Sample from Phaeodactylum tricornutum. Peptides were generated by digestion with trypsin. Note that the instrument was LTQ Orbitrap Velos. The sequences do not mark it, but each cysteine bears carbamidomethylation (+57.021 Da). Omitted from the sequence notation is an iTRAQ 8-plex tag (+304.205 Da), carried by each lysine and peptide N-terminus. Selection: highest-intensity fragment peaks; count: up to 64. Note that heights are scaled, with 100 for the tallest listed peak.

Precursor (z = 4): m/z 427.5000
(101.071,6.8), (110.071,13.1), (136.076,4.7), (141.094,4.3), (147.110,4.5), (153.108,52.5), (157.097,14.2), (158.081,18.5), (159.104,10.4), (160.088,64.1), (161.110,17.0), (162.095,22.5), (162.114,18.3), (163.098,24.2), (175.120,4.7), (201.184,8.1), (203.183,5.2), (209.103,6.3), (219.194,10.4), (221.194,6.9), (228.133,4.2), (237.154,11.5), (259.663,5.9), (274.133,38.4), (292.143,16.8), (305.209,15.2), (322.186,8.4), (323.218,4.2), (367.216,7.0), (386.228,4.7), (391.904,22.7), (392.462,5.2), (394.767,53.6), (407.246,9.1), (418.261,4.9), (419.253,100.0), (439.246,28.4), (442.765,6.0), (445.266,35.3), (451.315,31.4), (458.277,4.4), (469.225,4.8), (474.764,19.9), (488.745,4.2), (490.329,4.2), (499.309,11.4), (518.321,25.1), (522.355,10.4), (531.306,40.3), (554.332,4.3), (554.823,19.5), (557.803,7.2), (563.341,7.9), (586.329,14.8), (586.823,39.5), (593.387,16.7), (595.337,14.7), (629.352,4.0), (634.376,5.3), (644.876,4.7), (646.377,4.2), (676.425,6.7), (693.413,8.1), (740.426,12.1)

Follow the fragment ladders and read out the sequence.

In neutral form, the 4+ precursor at m/z 427.5000 has a mass of 1705.971 Da.

y ladder, read from the C-terminal end, beginning with water plus a proton (19.018):
y1 451.315: +432.297 = K(+304.21)
y2 522.355: +71.040 = A
y3 593.387: +71.032 = A
y4 740.426: +147.039 = M(+15.99)
Gap from the last y ion to MH+: 966.55 = a gap, left open

b ions, from the N-terminus, starting at a proton (1.007):
b1 419.253: +418.246 = N with the terminal +304.21
b2 518.321: +99.068 = V
b3 646.377: +128.056 = Q

Joining the ladders at b 646.377 and y 740.426: 321.18 = a gap, left open

Sequence with mass gaps: NVQ<gap 321.18>M(ox)AAK.

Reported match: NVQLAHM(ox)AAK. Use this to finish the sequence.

Gap 321.18 -> LAH (321.180)
The whole peptide comes to 1705.976 Da, against 1705.971 measured.

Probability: 99%
Fragment ions: 101.071 [Q immonium] | 110.071 [H immonium] | 305.209 [tag ion] | 322.186 [internal LAH] | 407.246 [y5-CH4SO++] | 419.253 [b1+] | 439.246 [y5++] | 442.765 [y6-CH4SO++] | 451.315 [y1+] | 469.225 [internal LAHM(ox)] | 474.764 [y6++] | 490.329 [a2+] | 499.309 [y7-CH4SO++] | 518.321 [b2+] | 522.355 [y2+] | 531.306 [y7++] | 557.803 [b7++] | 586.823 [y8-NH3++] | 593.387 [y3+] | 595.337 [y8++] | 629.352 [b3-NH3+] | 644.876 [y9++] | 646.377 [b3+] | 676.425 [y4-CH4SO+] | 740.426 [y4+]